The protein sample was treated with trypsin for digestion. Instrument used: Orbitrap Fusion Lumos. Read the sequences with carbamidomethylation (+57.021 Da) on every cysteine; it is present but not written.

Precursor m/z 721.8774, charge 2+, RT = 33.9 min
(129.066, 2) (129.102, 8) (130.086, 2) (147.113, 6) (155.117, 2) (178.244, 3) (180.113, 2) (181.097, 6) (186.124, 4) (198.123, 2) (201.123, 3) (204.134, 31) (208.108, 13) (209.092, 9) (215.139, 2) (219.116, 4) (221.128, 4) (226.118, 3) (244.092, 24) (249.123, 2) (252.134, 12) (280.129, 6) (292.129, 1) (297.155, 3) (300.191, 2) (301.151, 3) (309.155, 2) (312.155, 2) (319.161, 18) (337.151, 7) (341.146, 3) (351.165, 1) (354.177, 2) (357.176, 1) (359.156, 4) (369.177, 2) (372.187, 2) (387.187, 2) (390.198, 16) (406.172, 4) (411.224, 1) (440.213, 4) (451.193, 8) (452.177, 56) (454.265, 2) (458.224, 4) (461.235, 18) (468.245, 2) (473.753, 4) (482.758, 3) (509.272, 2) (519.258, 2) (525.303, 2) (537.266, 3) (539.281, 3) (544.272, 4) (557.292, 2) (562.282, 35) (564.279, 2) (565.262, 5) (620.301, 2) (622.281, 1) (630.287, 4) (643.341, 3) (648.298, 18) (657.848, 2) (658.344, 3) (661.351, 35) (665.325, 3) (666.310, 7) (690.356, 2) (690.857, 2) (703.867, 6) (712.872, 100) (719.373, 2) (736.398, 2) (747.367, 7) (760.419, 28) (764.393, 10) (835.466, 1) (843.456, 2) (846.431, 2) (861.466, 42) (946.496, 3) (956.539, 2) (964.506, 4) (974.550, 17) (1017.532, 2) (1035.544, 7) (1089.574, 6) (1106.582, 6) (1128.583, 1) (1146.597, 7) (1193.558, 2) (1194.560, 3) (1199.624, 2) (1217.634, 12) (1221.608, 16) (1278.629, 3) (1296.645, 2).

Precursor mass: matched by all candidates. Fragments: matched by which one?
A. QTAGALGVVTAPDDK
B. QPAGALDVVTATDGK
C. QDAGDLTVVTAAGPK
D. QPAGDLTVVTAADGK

D
In terms of matched b and y ions, the counts are 4 for A, 11 for B, 4 for C and 18 for D.

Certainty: secure, 99%
Marked peaks:
* 147.113 = y1
* 204.134 = y2
* 319.161 = y3
* 390.198 = y4
* 461.235 = y5
* 562.282 = y6
* 661.351 = y7
* 760.419 = y8
* 861.466 = y9
* 974.550 = y10
* 1089.574 = y11
* 1146.597 = y12
* 1217.634 = y13
* 657.848 = y14^2
* 226.118 = b2
* 297.155 = b3
* 354.177 = b4
* 1296.645 = b14
* 129.102 = y1-H2O
* 130.086 = y1-NH3
* 186.124 = y2-H2O
* 301.151 = y3-H2O
* 372.187 = y4-H2O
* 544.272 = y6-H2O
* 643.341 = y7-H2O
* 843.456 = y9-H2O
* 956.539 = y10-H2O
* 1128.583 = y12-H2O
* 1199.624 = y13-H2O
* 208.108 = b2-H2O
* 209.092 = b2-NH3
* 280.129 = b3-NH3
* 337.151 = b4-NH3
* 451.193 = b5-H2O
* 452.177 = b5-NH3
* 564.279 = b6-H2O
* 565.262 = b6-NH3
* 665.325 = b7-H2O
* 666.310 = b7-NH3
* 764.393 = b8-H2O
* 964.506 = b10-H2O
* 1035.544 = b11-H2O
* 1106.582 = b12-H2O
* 1221.608 = b13-H2O
* 1278.629 = b14-H2O
* 198.123 = a2
* 712.872 = precursor-H2O^2
* 129.066 = int AG
* 201.123 = int TV
* 215.139 = int LT
* 244.092 = int AGD
* 300.191 = int TVV
* 341.146 = int PAGD
* 357.176 = int AGDL
* 359.156 = int TAAD
* 387.187 = int GDLT
* 658.344 = y14^2 iso1